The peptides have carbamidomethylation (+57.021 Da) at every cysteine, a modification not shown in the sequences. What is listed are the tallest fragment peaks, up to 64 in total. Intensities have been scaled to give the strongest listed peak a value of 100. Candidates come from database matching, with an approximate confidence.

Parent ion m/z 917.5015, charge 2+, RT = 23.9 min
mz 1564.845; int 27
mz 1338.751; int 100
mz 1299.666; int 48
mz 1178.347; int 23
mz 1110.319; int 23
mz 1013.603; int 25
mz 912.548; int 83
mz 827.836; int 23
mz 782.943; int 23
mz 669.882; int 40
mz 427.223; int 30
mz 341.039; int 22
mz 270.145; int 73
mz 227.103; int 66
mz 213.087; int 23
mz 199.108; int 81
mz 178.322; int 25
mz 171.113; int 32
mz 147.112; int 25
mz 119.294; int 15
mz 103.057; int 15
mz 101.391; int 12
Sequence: TPAPEPDLTPNSLQLLK - very likely
Chemical formula: C82H136N20O27
Monoisotopic mass: 1832.9884 Da
Error: +0.0 ppm
Backbone bonds with an ion: 6 of 16
Taxon: Xenopus laevis
Precursor neutral mass: 1832.988 Da
Ion assignments: y12+ 1338.751, y8+ 912.548, b2+ 199.108, b3+ 270.145, internal PE 227.103, y12++ 669.882, a2+ 171.113, y14+ 1564.845, y9+ 1013.603, y1+ 147.112, y14++ 782.943, internal PD 213.087

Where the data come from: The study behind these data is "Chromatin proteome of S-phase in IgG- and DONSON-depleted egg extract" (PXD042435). Source organism: Xenopus laevis. Replicating chromatin from Xenopus laevis egg extract was isolated in mid S-phase to test the role of DONSON in DNA replication. Extract was immunodepleted with control IgG or DONSON antibodies, and the chromatin proteome was analysed by mass spectrometry after gel fractionation. Conditions of this sample: material: egg extract replicating chromatin; fraction: band 10. Peptides were produced with trypsin as the protease. The instrument in this experiment was Orbitrap Fusion Lumos.